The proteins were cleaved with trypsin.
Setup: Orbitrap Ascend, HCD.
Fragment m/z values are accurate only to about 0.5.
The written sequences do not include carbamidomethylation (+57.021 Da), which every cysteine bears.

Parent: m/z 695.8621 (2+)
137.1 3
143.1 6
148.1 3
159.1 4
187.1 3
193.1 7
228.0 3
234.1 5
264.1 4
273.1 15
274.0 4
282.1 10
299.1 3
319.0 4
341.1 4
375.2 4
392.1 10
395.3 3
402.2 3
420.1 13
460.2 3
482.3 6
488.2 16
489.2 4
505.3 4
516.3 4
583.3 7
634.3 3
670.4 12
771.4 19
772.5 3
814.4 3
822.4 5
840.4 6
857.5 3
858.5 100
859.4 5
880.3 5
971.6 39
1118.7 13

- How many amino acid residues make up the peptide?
  13 amino acid residues.

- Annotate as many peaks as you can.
  y2 +PR[Label:13C(6)15N(4)] 282.1
y3 +L 395.3
y4 +S 482.3
y5 +T 583.3
y6 +S 670.4
y7 +T 771.4
y8 +S 858.5
y9 +I 971.6
y10 +F 1118.7
b2 +TG 159.1
b3 +N 273.1
b4 +F 420.1
y2-18 264.1
y8-18 840.4
b4-18 402.2
b5-17 516.3
a4 392.1
a5 505.3
y7 M+1 772.5
y8 M+1 859.4

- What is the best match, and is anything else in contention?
  TGNFISTSTSLPR[Label:13C(6)15N(4)]
Reliability: secure, 99%
Other contenders: n/a

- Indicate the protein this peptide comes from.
  U3 small nucleolar RNA-associated protein 18 homolog (UTP18, Q9Y5J1), residues 221 to 233.